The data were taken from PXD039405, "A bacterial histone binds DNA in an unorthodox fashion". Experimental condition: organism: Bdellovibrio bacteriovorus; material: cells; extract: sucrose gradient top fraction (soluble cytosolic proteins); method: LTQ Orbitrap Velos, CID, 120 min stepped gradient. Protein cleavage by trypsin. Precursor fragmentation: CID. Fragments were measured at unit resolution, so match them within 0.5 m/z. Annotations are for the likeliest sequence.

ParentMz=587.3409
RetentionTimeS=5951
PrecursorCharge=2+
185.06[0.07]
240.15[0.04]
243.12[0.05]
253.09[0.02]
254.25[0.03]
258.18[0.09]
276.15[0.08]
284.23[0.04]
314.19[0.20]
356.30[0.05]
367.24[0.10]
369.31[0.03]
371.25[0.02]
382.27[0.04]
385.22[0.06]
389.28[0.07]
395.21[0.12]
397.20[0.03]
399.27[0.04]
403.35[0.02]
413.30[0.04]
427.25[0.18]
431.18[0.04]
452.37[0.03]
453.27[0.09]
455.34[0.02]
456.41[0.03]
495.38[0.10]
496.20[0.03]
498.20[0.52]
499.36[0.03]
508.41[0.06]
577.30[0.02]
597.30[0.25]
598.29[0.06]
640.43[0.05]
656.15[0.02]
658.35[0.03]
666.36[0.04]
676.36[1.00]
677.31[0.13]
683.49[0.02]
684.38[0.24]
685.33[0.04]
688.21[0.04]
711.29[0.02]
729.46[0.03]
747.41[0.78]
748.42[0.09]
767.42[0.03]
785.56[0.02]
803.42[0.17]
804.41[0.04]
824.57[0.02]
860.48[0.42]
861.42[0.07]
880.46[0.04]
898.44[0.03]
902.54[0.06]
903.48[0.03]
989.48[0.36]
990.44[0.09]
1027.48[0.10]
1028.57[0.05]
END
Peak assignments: y2 at 276.15, y3 at 389.28, y5 at 577.30, y6 at 676.36, y7 at 747.41, y8 at 860.48, y9 at 989.48, y9²⁺ at 495.38, b2 at 185.06, b3 at 314.19, b4 at 427.25, b5 at 498.20, b6 at 597.30, b7 at 684.38, b8 at 785.56, b9 at 898.44, b10 at 1027.48, y2-H2O at 258.18, y3-H2O at 371.25, y6-H2O at 658.35, y7-H2O at 729.46, b7-H2O at 666.36, b8-H2O at 767.42, b9-H2O at 880.46, a4 at 399.27, b5 iso1 at 499.36, b6 iso1 at 598.29, y6 iso1 at 677.31, b7 iso1 at 685.33, y7 iso1 at 748.42, y8 iso1 at 861.42, y9 iso1 at 990.44, b10 iso1 at 1028.57
ID: ALELAVSTIEK
Match probability: 99%
Molecular formula: C52H92N12O18
Mass error: +1.7 ppm
From protein: Protein RecA (recA, P62212)
Location: 17-27
Precursor neutral mass: 1172.667 Da
Order taken from the database: A1-L2